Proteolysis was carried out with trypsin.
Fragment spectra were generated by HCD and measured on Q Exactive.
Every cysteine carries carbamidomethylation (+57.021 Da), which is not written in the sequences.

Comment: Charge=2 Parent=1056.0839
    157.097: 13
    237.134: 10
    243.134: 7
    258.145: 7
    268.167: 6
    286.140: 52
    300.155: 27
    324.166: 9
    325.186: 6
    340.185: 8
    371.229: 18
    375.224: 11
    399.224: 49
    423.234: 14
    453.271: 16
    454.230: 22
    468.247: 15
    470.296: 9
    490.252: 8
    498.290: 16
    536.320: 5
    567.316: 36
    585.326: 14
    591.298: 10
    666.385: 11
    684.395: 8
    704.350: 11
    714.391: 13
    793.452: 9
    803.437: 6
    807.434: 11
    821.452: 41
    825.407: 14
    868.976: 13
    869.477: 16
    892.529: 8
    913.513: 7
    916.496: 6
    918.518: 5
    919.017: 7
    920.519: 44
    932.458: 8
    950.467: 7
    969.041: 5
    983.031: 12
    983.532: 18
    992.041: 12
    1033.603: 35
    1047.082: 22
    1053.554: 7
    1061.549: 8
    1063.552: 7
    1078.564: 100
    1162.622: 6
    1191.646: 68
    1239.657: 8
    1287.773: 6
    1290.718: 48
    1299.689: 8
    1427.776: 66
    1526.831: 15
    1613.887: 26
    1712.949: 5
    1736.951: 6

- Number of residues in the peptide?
  Its length is 19 residues.

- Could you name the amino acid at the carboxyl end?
  The residue is lysine (K).

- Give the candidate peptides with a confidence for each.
  VGELVSVHVIPRPHTDVEK
Match confidence: 0.99

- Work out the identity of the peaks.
  m/z 1078.56: y9
m/z 1191.65: y10
m/z 1427.78: y12
m/z 286.14: b3
m/z 399.22: b4
m/z 1290.72: y11
m/z 920.52: b9
m/z 821.45: b8
m/z 567.32: b6-H2O
m/z 1033.60: b10
m/z 300.16: GEL internal
m/z 1613.89: y14
m/z 1047.08: precursor-H2O++
m/z 371.23: a4
m/z 983.53: b18++ M+1
m/z 869.48: b16++ M+1
m/z 498.29: b5
m/z 1526.83: y13
m/z 585.33: b6
m/z 423.23: VSVH internal
m/z 825.41: y7
m/z 157.10: b2
m/z 714.39: y12++
m/z 868.98: b16++
m/z 983.03: b18++
m/z 666.39: b7-H2O
m/z 704.35: PRPHTD internal
m/z 375.22: y3
m/z 807.43: y14++
m/z 591.30: y5
m/z 237.13: VH internal
m/z 324.17: SVH internal
m/z 793.45: a8
m/z 470.30: a5
m/z 490.25: y4
m/z 892.53: a9
m/z 684.40: b7
m/z 243.13: EL internal
m/z 258.15: a3
m/z 913.51: y16++
m/z 919.02: b17++ M+1
m/z 803.44: b8-H2O
m/z 1736.95: b16
m/z 1712.95: y15
m/z 918.52: b17++
m/z 969.04: y17-H2O++

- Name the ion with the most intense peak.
  The ion at m/z 1078.564 is y9, corresponding to the last 9 residues (PRPHTDVEK), charge 1+.